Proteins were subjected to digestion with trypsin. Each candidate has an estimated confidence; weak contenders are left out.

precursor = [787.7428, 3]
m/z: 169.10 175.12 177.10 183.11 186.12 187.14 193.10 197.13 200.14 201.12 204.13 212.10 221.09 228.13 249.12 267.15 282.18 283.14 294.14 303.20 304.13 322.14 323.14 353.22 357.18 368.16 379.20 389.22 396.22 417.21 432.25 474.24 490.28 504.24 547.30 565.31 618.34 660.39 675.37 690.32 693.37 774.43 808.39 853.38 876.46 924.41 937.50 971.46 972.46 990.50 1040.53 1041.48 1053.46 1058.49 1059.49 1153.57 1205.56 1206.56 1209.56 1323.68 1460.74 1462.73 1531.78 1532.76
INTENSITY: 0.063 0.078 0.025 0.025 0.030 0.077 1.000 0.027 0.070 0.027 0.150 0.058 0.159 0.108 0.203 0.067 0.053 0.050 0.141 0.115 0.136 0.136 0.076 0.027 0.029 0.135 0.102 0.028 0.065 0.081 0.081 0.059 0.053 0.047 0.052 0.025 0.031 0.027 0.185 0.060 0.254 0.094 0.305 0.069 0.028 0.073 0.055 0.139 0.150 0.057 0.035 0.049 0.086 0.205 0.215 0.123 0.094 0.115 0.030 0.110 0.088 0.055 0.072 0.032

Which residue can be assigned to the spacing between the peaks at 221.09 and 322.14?
Here the gap is 101.05, a match for threonine (T) with its residue mass of 101.05.

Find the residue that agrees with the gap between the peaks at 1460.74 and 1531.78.
Between the peaks lies a gap of 71.04, matching alanine (A), for which the residue mass is 71.04.

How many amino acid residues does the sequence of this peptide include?
Residue count: 22.

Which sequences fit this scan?
[+57.0215]-YTINPAIAHGISEYVGSVEVGK, 90%

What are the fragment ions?
169.10 [internal PA] | 183.11 [internal IS-H2O] | 186.12 [y2-H2O] | 193.10 [a1] | 200.14 [internal IN-CO] | 201.12 [internal IS] | 204.13 [y2] | 212.10 [internal NP] | 221.09 [b1] | 228.13 [internal IN] | 282.18 [internal PAI] | 283.14 [internal NPA] | 294.14 [a2] | 303.20 [y3] | 304.13 [b2-H2O] | 322.14 [b2] | 353.22 [internal PAIA] | 379.20 [y8-NH3++] | 396.22 [internal INPA] | 417.21 [b3-H2O] | 432.25 [y4] | 490.28 [internal PAIAH] | 547.30 [internal PAIAHG] | 618.34 [y6] | 675.37 [y7] | 774.43 [y8] | 937.50 [y9] | 1153.57 [y11] | 1323.68 [y13] | 1460.74 [y14] | 1531.78 [y15]

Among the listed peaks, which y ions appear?
y2, y3, y4, y6, y7, y8, y9, y11, y13, y14 and y15.

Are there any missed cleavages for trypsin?
Missed cleavages: none.

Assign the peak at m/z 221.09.
The peak at m/z 221.09 comes from b1, that is, the first residue (Y), charge 1+.